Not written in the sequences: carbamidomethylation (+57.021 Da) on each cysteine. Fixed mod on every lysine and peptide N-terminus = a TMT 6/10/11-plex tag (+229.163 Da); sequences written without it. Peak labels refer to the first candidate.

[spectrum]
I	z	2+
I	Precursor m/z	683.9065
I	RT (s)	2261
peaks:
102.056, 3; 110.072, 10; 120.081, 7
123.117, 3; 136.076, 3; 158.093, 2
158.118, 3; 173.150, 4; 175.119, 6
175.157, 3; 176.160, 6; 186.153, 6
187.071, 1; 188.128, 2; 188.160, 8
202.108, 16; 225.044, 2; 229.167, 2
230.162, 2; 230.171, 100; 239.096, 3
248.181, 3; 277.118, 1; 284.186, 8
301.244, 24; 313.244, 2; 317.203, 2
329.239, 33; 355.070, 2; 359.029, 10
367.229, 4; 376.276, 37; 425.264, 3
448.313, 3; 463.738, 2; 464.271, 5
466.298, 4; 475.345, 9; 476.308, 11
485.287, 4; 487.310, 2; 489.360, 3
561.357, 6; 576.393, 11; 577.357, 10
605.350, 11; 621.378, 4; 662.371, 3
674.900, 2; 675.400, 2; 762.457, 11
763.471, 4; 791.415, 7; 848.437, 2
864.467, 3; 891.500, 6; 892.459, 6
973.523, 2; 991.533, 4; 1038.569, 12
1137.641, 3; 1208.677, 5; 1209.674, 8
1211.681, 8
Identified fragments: 376.276 y1 +K; 475.345 y2 +V; 576.393 y3 +T; 762.457 y5 +GE; 891.500 y6 +E; 1038.569 y7 +F; 329.239 b1 +V; 476.308 b2 +F; 605.350 b3 +E; 662.371 b4 +G; 791.415 b5 +E; 892.459 b6 +T; 991.533 b7 +V; 973.523 b7-H2O; 301.244 a1; 448.313 a2; 577.357 a3; 864.467 a6; 674.900 precursor-H2O²⁺; 187.071 int. EG; 277.118 int. FE; 102.056 imm E; 120.081 imm F; 230.171 whole tag; 675.400 precursor-H2O²⁺+i
Assignment: VFEGETVK
Estimated confidence: 99%
Could also be: nothing close
Modified residues: only the fixed ones
Elemental formula: C57[13C]8H105N11[15N]2O18
Error: +5.5 ppm
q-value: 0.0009
Source protein: Myotilin (Myot, Q9JIF9)
Protein positions: 358-365
Organism: Mus musculus
Measured neutral mass: 1365.798 Da

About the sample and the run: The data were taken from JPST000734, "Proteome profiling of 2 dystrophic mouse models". This sample is of Mus musculus origin. The protease here was trypsin. Precursors were fragmented using HCD; instrument: Q Exactive.